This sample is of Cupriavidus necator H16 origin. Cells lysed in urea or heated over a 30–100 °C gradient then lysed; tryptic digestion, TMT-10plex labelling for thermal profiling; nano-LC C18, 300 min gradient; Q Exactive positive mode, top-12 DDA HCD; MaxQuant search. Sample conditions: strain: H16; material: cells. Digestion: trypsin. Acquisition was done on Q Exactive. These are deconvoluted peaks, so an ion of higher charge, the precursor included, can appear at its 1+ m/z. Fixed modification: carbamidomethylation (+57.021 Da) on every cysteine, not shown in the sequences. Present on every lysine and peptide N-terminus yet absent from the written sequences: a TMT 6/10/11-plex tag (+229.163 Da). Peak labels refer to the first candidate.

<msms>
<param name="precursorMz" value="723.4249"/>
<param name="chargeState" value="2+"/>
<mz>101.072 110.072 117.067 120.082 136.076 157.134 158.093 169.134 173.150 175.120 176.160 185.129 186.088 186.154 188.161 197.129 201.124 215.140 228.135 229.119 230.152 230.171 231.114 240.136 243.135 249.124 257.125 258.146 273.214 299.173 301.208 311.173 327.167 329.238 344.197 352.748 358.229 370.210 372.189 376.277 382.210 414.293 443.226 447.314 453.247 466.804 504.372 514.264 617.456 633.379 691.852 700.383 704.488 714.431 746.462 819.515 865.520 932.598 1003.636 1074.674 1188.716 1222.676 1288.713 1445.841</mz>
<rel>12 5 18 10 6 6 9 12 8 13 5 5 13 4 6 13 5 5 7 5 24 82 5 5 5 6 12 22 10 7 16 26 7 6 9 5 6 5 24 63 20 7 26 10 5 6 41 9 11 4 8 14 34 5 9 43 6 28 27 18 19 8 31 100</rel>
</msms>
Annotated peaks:
- tag ion, 230.171
- a1, 273.214
- b1, 301.208
- b2, 358.229
- y1, 376.277
- y2, 447.314
- y4, 633.379
- b5, 700.383
- y5, 746.462
- precursor, 1445.841
Candidate sequences:
1. AGLNDLGQ(deam)AK	medium, 65%
Precursor neutral mass: 1444.835 Da